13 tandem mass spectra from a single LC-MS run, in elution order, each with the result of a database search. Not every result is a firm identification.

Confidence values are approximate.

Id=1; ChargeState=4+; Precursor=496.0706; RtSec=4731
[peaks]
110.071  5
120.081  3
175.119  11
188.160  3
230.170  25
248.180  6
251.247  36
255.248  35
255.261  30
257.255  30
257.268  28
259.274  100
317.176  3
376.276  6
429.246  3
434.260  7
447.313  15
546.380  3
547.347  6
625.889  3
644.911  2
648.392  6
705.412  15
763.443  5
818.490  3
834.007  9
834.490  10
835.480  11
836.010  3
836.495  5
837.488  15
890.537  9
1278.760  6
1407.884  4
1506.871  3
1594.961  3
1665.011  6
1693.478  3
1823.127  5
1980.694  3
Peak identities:
* 376.276 = y1 +K[+229.1629]
* 447.313 = y2 +A
* 546.380 = y3 +V
* 644.911 = b5++
* 120.081 = immonium F
* 230.170 = cleaved tag
Possible identities:
1) [+229.1629]-SK[+229.1629]K[+229.1629]EQFVAK[+229.1629] (highly likely)
Mods: a TMT 6/10/11-plex tag on the N-terminus, a TMT 6/10/11-plex tag on K2, a TMT 6/10/11-plex tag on K3 and a TMT 6/10/11-plex tag on K9; Molecular formula: C80[13C]16H161N17[15N]4O22; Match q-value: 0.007

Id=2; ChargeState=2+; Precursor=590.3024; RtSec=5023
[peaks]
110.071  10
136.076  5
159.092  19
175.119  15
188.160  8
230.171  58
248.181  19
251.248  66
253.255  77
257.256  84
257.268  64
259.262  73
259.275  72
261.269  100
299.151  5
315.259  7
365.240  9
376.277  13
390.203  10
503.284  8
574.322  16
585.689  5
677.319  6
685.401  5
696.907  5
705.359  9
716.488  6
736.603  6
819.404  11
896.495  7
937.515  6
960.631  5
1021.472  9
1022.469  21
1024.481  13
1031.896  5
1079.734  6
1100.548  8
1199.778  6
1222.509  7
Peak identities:
* 175.119 = y1 +R
* 677.319 = y5
* 390.203 = b1 +[+229.1629]-C[+57.0215]
* 503.284 = b2 +I
* 574.322 = b3 +A
* 705.359 = b4 +M
* 819.404 = b5 +N
* 159.092 = immonium W
* 230.171 = cleaved tag
Possible identities:
1) [+229.1629]-C[+57.0215]IAMNWR (highly likely)
Mods: a TMT 6/10/11-plex tag on the N-terminus and carbamidomethylation on C1; Molecular formula: C48[13C]4H83N14[15N]O12S2; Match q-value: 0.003

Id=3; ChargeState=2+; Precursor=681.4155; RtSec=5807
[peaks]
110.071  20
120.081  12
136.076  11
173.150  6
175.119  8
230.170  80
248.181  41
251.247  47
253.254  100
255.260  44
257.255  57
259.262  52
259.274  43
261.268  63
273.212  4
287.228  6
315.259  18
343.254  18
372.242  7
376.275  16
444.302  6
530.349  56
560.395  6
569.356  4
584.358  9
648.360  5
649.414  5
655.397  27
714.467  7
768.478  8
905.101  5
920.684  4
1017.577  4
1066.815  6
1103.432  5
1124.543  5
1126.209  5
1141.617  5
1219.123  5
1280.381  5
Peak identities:
* 376.275 = y1 +K[+229.1629]
* 530.349 = y3 +PG
* 714.467 = y5 +AI
* 343.254 = b1 +[+229.1629]-I
* 444.302 = b2 +T
* 648.360 = b4 +GM[+15.9949]
* 584.358 = b4-CH4SO
* 655.397 = b5-CH4SO
* 768.478 = b6-CH4SO
* 315.259 = a1
* 649.414 = parent-CH4SO++
* 230.170 = cleaved tag
Possible identities:
1) [+229.1629]-ITGM[+15.9949]AIPGK[+229.1629] (almost certain)
Mods: a TMT 6/10/11-plex tag on the N-terminus, oxidation on M4 and a TMT 6/10/11-plex tag on K9; Molecular formula: C55[13C]8H110N12[15N]2O16S; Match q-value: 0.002

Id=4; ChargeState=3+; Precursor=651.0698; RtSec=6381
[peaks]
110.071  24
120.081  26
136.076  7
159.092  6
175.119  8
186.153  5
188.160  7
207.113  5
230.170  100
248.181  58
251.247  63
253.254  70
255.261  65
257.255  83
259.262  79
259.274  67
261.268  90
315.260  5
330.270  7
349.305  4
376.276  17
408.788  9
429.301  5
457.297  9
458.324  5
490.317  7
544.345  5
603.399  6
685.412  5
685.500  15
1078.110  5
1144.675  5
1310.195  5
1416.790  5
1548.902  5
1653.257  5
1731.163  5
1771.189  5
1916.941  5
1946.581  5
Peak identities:
* 376.276 = y1 +K[+229.1629]
* 490.317 = y2 +N
* 603.399 = y3 +L
* 544.345 = b7++
* 120.081 = immonium F
* 230.170 = cleaved tag
Possible identities:
1) [+229.1629]-K[+229.1629]VGTVGSFNLNK[+229.1629] (highly likely)
Mods: a TMT 6/10/11-plex tag on the N-terminus, a TMT 6/10/11-plex tag on K1 and a TMT 6/10/11-plex tag on K12; Molecular formula: C80[13C]12H154N19[15N]3O23; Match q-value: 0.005

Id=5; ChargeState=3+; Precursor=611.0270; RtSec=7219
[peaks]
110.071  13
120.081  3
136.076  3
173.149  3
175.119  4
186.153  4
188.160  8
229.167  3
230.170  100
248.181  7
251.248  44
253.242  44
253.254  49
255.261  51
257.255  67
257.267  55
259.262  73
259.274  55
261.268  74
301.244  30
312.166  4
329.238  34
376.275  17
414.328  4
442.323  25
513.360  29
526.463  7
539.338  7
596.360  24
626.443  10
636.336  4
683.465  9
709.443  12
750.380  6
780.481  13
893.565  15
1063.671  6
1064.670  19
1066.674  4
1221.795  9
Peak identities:
* 376.275 = y1 +K[+229.1629]
* 636.336 = b3 +[+229.1629]-QFM
* 750.380 = b4 +N
* 1063.671 = y8-H2O
* 1064.670 = y8-NH3
* 110.071 = immonium H
* 120.081 = immonium F
* 230.170 = cleaved tag
Possible identities:
1) [+229.1629]-QFMNHVVVALSK[+229.1629] (about even)
Another precursor seems to contribute: [+229.1629]-VLALGYK[+229.1629] [z=2] - b2 442.323, b3 513.360, y2 539.338, y3 596.360, b4 626.443, b5 683.465, y4 709.443, y5 780.481, y6 893.565

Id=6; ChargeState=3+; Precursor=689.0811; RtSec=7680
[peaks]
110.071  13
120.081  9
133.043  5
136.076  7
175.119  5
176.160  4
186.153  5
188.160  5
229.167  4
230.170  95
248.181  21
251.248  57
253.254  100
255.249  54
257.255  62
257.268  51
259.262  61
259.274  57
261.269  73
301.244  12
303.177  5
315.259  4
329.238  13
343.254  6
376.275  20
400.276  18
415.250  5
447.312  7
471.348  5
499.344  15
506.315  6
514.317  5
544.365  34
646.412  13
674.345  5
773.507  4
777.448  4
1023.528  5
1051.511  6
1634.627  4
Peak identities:
* 376.275 = y1 +K[+229.1629]
* 447.312 = y2 +A
* 544.365 = y3 +P
* 329.238 = b1 +[+229.1629]-V
* 400.276 = b2 +A
* 499.344 = b3 +V
* 646.412 = b4 +F
* 777.448 = b5 +M
* 301.244 = a1
* 471.348 = a3
* 120.081 = immonium F
* 133.043 = immonium C(cam)
* 230.170 = cleaved tag
Possible identities:
1) [+229.1629]-VAVFMC[+57.0215]NLK[+229.1629]PAK[+229.1629] (almost certain)
Mods: a TMT 6/10/11-plex tag on the N-terminus, carbamidomethylation on C6, a TMT 6/10/11-plex tag on K9 and a TMT 6/10/11-plex tag on K12; Molecular formula: C86[13C]12H164N19[15N]3O21S2; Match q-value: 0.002

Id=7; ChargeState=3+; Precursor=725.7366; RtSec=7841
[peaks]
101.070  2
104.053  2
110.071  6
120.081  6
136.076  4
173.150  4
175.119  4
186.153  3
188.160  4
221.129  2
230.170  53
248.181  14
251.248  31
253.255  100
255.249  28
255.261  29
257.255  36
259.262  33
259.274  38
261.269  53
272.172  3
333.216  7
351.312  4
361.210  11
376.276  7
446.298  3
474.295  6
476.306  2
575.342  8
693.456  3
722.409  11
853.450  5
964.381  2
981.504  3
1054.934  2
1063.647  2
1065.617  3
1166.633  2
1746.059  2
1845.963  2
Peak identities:
* 376.276 = y1 +K[+229.1629]
* 1063.647 = y5
* 361.210 = b1 +[+229.1629]-M
* 474.295 = b2 +L
* 575.342 = b3 +T
* 722.409 = b4 +F
* 853.450 = b5 +M
* 981.504 = b6 +Q
* 333.216 = a1
* 446.298 = a2
* 101.070 = immonium Q
* 104.053 = immonium M
* 120.081 = immonium F
* 230.170 = cleaved tag
Possible identities:
1) [+229.1629]-MLTFMQMSENK[+229.1629]K[+229.1629] (highly likely)
Mods: a TMT 6/10/11-plex tag on the N-terminus, a TMT 6/10/11-plex tag on K11 and a TMT 6/10/11-plex tag on K12; Molecular formula: C87[13C]12H166N19[15N]3O25S3; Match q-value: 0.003

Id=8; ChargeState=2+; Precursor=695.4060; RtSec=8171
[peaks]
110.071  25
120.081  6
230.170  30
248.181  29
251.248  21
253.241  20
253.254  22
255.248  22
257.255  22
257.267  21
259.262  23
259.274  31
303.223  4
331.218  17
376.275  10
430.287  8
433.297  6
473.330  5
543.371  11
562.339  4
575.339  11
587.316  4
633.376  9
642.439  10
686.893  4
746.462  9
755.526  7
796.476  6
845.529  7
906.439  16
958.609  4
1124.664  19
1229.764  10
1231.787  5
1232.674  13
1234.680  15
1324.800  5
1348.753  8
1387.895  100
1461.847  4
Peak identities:
* 376.275 = y1 +K[+229.1629]
* 587.316 = b3 +[+229.1629]-GWN
* 430.287 = y2-NH3
* 543.371 = y3-NH3
* 686.893 = parent-NH3++
* 230.170 = cleaved tag
Possible identities:
1) [+229.1629]-GWNWGLAK[+229.1629] (highly likely)
Mods: a TMT 6/10/11-plex tag on the N-terminus and a TMT 6/10/11-plex tag on K8; Molecular formula: C61[13C]8H102N14[15N]2O14; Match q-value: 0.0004
Another precursor seems to contribute: [+229.1629]-SLLVLAEGK[+229.1629] [z=2] - y2 433.297, y3 562.339, y4 633.376, b4 642.439, y5 746.462, b5 755.526, y6 845.529, y7 958.609

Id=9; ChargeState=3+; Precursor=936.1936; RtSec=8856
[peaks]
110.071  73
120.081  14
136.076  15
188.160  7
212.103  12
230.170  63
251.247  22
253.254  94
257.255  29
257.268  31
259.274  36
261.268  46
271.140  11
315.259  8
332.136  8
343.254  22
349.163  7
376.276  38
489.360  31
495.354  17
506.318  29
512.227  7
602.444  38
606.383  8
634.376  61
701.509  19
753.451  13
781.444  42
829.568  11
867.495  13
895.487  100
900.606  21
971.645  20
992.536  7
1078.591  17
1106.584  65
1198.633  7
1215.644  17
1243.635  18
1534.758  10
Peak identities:
* 376.276 = y1 +K[+229.1629]
* 489.360 = y2 +L
* 602.444 = y3 +L
* 701.509 = y4 +V
* 829.568 = y5 +Q
* 900.606 = y6 +A
* 971.645 = y7 +A
* 343.254 = b1 +[+229.1629]-L
* 506.318 = b2 +Y
* 634.376 = b3 +Q
* 781.444 = b4 +F
* 895.487 = b5 +N
* 992.536 = b6 +P
* 1106.584 = b7 +N
* 1243.635 = b8 +H
* 1534.758 = b10 +YQ
* 1078.591 = y17-NH3++
* 315.259 = a1
* 606.383 = a3
* 753.451 = a4
* 867.495 = a5
* 1215.644 = a8
* 212.103 = internal NP
* 271.140 = internal AAQ
* 349.163 = internal PNH
* 512.227 = internal PNHY
* 110.071 = immonium H
* 120.081 = immonium F
* 136.076 = immonium Y
* 230.170 = cleaved tag
Possible identities:
1) [+229.1629]-LYQFNPNHYQTTVAAQVLLK[+229.1629] (almost certain)
Mods: a TMT 6/10/11-plex tag on the N-terminus and a TMT 6/10/11-plex tag on K20; Molecular formula: C125[13C]8H206N30[15N]2O34; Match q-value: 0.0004

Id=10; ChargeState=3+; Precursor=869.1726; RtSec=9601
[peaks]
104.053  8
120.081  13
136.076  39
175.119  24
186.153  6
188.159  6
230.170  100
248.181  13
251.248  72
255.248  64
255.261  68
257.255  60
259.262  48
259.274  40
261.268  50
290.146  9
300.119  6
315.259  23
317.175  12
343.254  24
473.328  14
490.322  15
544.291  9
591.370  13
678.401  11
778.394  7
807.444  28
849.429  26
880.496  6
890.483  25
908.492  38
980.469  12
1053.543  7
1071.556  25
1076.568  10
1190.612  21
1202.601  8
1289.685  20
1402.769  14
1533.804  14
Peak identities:
* 473.328 = y2 +PK[+229.1629]
* 544.291 = b3 +[+229.1629]-QAD
* 778.394 = b5 +YA
* 849.429 = b6 +A
* 980.469 = b7 +M
* 104.053 = immonium M
* 136.076 = immonium Y
* 230.170 = cleaved tag
Possible identities:
1) [+229.1629]-QADYAAMVELAVGAGVK[+229.1629]PK[+229.1629] (highly likely)
Mods: a TMT 6/10/11-plex tag on the N-terminus, a TMT 6/10/11-plex tag on K17 and a TMT 6/10/11-plex tag on K19; Molecular formula: C109[13C]12H200N25[15N]3O32S; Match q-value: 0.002
Another precursor seems to contribute: [+229.1629]-LFTSETYMLVNWNK[+229.1629]EDR [z=3] - y1 175.119, y2 290.146, b2 490.322, b3 591.370, b4 678.401, b5 807.444, y5 890.483, b6 908.492, b7 1071.556, y6 1076.568, y7 1190.612, b8 1202.601, y8 1289.685, y9 1402.769, y10 1533.804

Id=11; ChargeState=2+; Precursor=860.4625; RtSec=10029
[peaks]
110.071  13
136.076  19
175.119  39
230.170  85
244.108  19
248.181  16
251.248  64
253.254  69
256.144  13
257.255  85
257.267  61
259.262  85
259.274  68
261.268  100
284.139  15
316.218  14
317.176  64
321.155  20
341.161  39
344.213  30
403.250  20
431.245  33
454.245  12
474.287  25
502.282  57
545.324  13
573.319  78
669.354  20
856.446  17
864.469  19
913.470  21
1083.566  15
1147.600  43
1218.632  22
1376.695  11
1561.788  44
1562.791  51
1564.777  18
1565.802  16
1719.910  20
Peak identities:
* 175.119 = y1 +R
* 864.469 = y7
* 1147.600 = y9 +PW
* 1218.632 = y10 +A
* 1376.695 = y12 +SA
* 344.213 = b1 +[+229.1629]-N
* 431.245 = b2 +S
* 502.282 = b3 +A
* 573.319 = b4 +A
* 856.446 = b6 +PW
* 913.470 = b7 +G
* 1083.566 = b9 +LG
* 321.155 = y2-NH3
* 316.218 = a1
* 403.250 = a2
* 474.287 = a3
* 545.324 = a4
* 1719.910 = parent
* 341.161 = internal PWG
* 454.245 = internal PWGL
* 136.076 = immonium Y
* 230.170 = cleaved tag
Possible identities:
1) [+229.1629]-NSAAPWGLGWLYR (almost certain)
Mods: a TMT 6/10/11-plex tag on the N-terminus; Molecular formula: C79[13C]4H119N20[15N]O19; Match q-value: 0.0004

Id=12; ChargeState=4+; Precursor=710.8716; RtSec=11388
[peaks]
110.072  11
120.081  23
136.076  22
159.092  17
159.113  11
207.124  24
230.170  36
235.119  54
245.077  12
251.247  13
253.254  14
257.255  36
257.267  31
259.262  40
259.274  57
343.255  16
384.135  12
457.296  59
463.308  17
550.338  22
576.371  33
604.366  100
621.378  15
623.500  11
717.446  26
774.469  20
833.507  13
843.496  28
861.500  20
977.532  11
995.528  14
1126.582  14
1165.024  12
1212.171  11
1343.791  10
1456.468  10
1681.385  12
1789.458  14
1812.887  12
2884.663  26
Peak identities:
* 1126.582 = y8
* 343.255 = b1 +[+229.1629]-L
* 457.296 = b2 +N
* 604.366 = b3 +F
* 717.446 = b4 +L
* 774.469 = b5 +G
* 861.500 = b6 +S
* 843.496 = b6-H2O
* 576.371 = a3
* 833.507 = a6
* 207.124 = internal PH-CO
* 235.119 = internal PH
* 245.077 = internal ED
* 110.072 = immonium H
* 120.081 = immonium F
* 136.076 = immonium Y
* 159.092 = immonium W
* 230.170 = cleaved tag
Possible identities:
1) [+229.1629]-LNFLGSVEDYIPHM[+15.9949]SWTASAK[+229.1629] (about even)
2) [+229.1629]-LNFLGSVEDYIPHMSW[+15.9949]TASAK[+229.1629] (less likely)
The doubt is over which residue is modified.

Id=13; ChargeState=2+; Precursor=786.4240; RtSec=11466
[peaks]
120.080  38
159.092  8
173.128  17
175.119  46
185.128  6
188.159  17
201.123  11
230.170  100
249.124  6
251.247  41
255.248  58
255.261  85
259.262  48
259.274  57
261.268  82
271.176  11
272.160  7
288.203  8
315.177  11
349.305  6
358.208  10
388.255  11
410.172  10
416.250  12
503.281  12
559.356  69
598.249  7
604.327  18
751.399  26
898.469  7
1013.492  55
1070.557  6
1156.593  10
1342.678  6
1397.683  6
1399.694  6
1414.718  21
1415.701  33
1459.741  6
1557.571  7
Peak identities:
* 175.119 = y1 +R
* 288.203 = y2 +L
* 559.356 = y5 +LAS
* 1156.593 = y10
* 416.250 = b1 +[+229.1629]-W
* 503.281 = b2 +S
* 604.327 = b3 +T
* 751.399 = b4 +F
* 898.469 = b5 +F
* 1013.492 = b6 +D
* 271.176 = y2-NH3
* 358.208 = y3-NH3
* 388.255 = a1
* 272.160 = internal LAS
* 410.172 = internal FFD
* 120.080 = immonium F
* 159.092 = immonium W
* 230.170 = cleaved tag
Possible identities:
1) [+229.1629]-WSTFFDLASLR (almost certain)
Mods: a TMT 6/10/11-plex tag on the N-terminus; Molecular formula: C72[13C]4H111N16[15N]O19; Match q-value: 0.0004

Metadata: organism=Mytilus galloprovincialis. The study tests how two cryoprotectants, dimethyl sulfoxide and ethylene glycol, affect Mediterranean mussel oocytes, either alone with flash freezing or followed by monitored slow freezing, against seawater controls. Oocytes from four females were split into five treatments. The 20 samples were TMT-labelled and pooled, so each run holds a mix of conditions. Conditions of this sample: material: oocytes; multiplexed conditions: seawater control, DMSO 1.5 M, ethylene glycol 1.5 M, each cryoprotectant with flash freezing or monitored slow freezing; fraction: 8. The enzyme used for digestion was trypsin. Acquisition instrument: LTQ Orbitrap Elite.